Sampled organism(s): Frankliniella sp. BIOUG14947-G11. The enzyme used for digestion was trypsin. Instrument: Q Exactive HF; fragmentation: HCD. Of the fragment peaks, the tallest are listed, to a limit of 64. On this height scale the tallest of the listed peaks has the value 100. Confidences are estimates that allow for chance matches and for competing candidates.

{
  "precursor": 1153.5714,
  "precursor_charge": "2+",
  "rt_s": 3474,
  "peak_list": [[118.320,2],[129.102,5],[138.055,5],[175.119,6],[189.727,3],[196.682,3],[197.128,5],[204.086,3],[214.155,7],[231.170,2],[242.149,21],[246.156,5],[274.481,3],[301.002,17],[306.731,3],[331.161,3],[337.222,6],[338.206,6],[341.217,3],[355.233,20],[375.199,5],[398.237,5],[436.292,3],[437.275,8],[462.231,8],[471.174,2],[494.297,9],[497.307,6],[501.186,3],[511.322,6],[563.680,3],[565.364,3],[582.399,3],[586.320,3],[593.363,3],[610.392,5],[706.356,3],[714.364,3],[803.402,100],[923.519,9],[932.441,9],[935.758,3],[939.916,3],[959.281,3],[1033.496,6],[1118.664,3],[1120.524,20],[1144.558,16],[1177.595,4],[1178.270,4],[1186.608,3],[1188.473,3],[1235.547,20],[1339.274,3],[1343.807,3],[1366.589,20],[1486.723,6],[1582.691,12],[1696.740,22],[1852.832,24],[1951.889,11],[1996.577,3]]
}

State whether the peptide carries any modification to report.
Yes, specifically lactylation on K8 and oxidation on M9.

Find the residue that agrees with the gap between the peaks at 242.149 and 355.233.
The step is 113.084; leucine or isoleucine (L/I) has residue mass 113.084 and matches it.

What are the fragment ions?
175.12 -> y1; 246.16 -> y2; 375.20 -> y3; 462.23 -> y4; 706.36 -> y6; 803.40 -> y7; 932.44 -> y8; 1033.50 -> y9; 1120.52 -> y10; 1235.55 -> y11; 1582.69 -> y13; 1696.74 -> y14; 1852.83 -> y16; 1951.89 -> y17; 242.15 -> b2; 355.23 -> b3; 511.32 -> b5; 610.39 -> b6; 1186.61 -> b10; 337.22 -> b3-18; 338.21 -> b3-17; 436.29 -> b4-18; 437.28 -> b4-17; 494.30 -> b5-17; 593.36 -> b6-17; 1486.72 -> b13-17; 214.16 -> a2; 582.40 -> a6; 1144.56 -> precursor-18^2+

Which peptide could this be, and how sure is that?
#1 QLIVGVNK[+72.0211]M[+15.9949]DSTEPPFSEAR 90%

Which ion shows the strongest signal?
The annotation at m/z 803.402 is y7, which stands for the last 7 residues (PPFSEAR), charge 1+.

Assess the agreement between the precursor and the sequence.
Using the theoretical m/z of 1153.5703, one obtains an error of +1.0 ppm.